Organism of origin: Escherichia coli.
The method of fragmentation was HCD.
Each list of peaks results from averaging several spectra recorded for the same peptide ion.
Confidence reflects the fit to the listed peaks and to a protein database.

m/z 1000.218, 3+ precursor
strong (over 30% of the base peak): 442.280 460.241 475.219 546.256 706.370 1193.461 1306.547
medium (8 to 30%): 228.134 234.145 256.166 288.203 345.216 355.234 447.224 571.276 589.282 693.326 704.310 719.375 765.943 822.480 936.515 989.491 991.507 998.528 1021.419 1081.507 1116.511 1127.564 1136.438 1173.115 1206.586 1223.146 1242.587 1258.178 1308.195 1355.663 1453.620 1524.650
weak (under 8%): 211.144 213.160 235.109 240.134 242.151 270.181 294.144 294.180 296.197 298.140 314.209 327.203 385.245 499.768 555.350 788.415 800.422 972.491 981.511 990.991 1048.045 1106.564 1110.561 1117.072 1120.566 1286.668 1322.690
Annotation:
* 345.216 = y3
* 442.280 = y4
* 800.422 = y8
* 998.528 = y10
* 499.768 = y10++
* 1127.564 = y11
* 1242.587 = y12
* 1355.663 = y13
* 1048.045 = y19++
* 1173.115 = y21++
* 1258.178 = y23++
* 314.209 = b3
* 385.245 = b4
* 555.350 = b6
* 765.943 = b14++
* 822.480 = b15++
* 936.515 = b17++
* 981.511 = y10-NH3
* 1110.561 = y11-NH3
* 296.197 = b3-H2O
* 242.151 = int AVA
* 270.181 = int VAV
* 355.234 = int LAVA
ID: LSLAVAVIHRPEMLILDEPTSGVDPVAR
Match confidence: 99%
PTMs: none
Molecular formula: C133H224N36O40S
Monoisotopic mass: 2997.6321 Da
Cleavages seen: 14 of 27
Organism: Escherichia coli